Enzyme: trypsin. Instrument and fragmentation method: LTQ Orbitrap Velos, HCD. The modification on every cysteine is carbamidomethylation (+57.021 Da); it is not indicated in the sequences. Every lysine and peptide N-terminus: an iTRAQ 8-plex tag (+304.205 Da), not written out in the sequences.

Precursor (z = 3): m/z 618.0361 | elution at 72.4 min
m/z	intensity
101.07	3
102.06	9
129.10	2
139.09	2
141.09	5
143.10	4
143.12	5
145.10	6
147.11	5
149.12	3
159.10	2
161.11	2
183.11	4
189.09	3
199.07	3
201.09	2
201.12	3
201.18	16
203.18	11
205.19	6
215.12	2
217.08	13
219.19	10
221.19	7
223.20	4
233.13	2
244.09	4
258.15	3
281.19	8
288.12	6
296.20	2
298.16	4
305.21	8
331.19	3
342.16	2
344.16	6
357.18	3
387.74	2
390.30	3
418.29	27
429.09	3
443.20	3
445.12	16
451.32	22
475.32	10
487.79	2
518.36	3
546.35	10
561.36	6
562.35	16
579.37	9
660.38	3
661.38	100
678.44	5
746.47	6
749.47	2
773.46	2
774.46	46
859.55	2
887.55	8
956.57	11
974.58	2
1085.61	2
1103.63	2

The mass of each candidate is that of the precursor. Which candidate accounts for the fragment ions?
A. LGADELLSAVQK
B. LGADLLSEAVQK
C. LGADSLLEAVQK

Option B, LGADLLSEAVQK.

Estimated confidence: very high
Matched peaks:
- imm. Q, 101.07
- imm. E, 102.06
- int(LS-H2O), 183.11
- int(SE-CO), 189.09
- int(SE-H2O), 199.07
- int(EA), 201.09
- int(LS), 201.12
- int(SE), 217.08
- int(GAD), 244.09
- int(SEA), 288.12
- tag ion, 305.21
- int(GADL), 357.18
- a_1, 390.30
- b_1, 418.29
- y_1, 451.32
- b_2, 475.32
- a_3, 518.36
- b_3, 546.35
- y_2-H2O, 561.36
- y_2-NH3, 562.35
- y_2, 579.37
- b_4, 661.38
- y_3, 678.44
- a_5, 746.47
- y_4, 749.47
- b_5, 774.46
- a_6, 859.55
- b_6, 887.55
- b_7-H2O, 956.57
- b_7, 974.58
- b_8-H2O, 1085.61
- b_8, 1103.63